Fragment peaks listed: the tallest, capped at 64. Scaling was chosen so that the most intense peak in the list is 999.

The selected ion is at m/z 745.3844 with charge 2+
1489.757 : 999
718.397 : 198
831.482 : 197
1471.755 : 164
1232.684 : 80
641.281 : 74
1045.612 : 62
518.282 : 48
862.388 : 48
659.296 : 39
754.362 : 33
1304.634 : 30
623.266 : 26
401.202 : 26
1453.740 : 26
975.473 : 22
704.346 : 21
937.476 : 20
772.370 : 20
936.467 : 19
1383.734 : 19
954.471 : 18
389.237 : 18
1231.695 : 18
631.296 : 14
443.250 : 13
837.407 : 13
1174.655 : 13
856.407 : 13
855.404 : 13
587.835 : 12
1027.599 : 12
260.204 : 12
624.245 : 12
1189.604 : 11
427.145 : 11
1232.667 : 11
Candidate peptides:
1) EEGEK(+86.04)LTVEELK | 0.90
Modified residues: hydroxyisobutyrylation on K5 | Formula: C64H108N14O26 | Calculated mass: 1488.7559 Da | Error: -1.1 ppm | Bonds covered: 6 of 11 | Species: Mus musculus | Measured neutral mass: 1488.754 Da | Stretches of unproven order: E1-G3, T7-V8, E10-K12
Peak labels: 1489.757 prec | 718.397 y6 | 831.482 y7 | 641.281 b5-18 | 1045.612 y8 | 518.282 y4 | 754.362 b6-18 | 401.202 int. GEK(+86.04) | 772.370 b6 | 954.471 b8-18 | 389.237 y3 | 443.250 int. LTVE | 1174.655 y9 | 856.407 b7-18+i | 855.404 b7-18 | 587.835 y9^2 | 1027.599 y8-18 | 427.145 b4-18

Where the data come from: The origin of the sample is Mus musculus. Conditions of this sample: material: kidney. The sample was digested using trypsin. Mass spectrometer: timsTOF Pro. Fragments with a clear isotope pattern were recalculated as singly charged ions.